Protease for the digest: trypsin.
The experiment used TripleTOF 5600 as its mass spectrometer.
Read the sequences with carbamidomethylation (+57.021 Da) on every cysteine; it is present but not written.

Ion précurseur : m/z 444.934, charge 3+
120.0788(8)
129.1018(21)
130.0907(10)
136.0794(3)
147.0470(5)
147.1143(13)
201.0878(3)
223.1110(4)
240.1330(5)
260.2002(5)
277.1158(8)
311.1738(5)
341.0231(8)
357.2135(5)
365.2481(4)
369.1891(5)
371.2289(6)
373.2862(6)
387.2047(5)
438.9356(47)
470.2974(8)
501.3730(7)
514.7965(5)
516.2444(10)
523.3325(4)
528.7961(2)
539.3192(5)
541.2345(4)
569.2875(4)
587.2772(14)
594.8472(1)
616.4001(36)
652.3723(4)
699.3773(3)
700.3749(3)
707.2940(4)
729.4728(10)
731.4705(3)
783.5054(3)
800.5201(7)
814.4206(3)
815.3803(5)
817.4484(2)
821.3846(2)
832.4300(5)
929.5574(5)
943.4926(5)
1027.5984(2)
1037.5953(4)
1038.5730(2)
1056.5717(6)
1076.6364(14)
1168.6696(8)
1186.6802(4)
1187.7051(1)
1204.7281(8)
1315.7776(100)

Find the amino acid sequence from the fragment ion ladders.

The precursor m/z of 444.934 at charge 3+ translates to a neutral mass of 1331.780 Da.

y ladder from the C-terminus, baseline water + proton = 19.018:
y1 147.1143: +128.0965 = K
y2 260.2002: +113.0859 = L/I
y3 373.2862: +113.0860 = L/I
y4 501.3730: +128.0868 = K
y5 616.4001: +115.0271 = D
y6 729.4728: +113.0727 = L/I
y7 800.5201: +71.0473 = A
y8 929.5574: +129.0373 = E
y9 1076.6364: +147.0790 = F
y10 1204.7281: +128.0917 = K
Subtracting the last y ion from MH+: 128.06 = Q

b ions read from the N-terminal end; the starting point is a proton (1.007):
b 832.4300: +831.4227 = a stretch that the mass alone does not identify
b 1186.6802: +354.2502 = a stretch that the mass alone does not identify
Gap between the last b ion and the whole peptide (MH+, less water): 128.10 = K

Peptide matched to the spectrum: QKFEALDKLIK, computed mass 1331.781 Da. Note that the steps do not separate L from I.

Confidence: firm, 99%
Marked peaks:
ion	m/z
b2-H2O++	120.0788
y1-H2O	129.1018
y1	147.1143
internal EA	201.0878
b2-NH3	240.1330
y2	260.2002
internal FE	277.1158
internal LDK	357.2135
y6++	365.2481
y3	373.2862
b3-NH3	387.2047
parent-H2O+++	438.9356
internal LDKL	470.2974
y4	501.3730
b4-NH3	516.2444
b9-NH3++	528.7961
b5-NH3	587.2772
y5	616.4001
b6-H2O	699.3773
b6-NH3	700.3749
y6	729.4728
y7-NH3	783.5054
y7	800.5201
b7-H2O	814.4206
b7-NH3	815.3803
b7	832.4300
y8	929.5574
b8-NH3	943.4926
b9-NH3	1056.5717
y9	1076.6364
b10-H2O	1168.6696
b10	1186.6802
y10-NH3	1187.7051
y10	1204.7281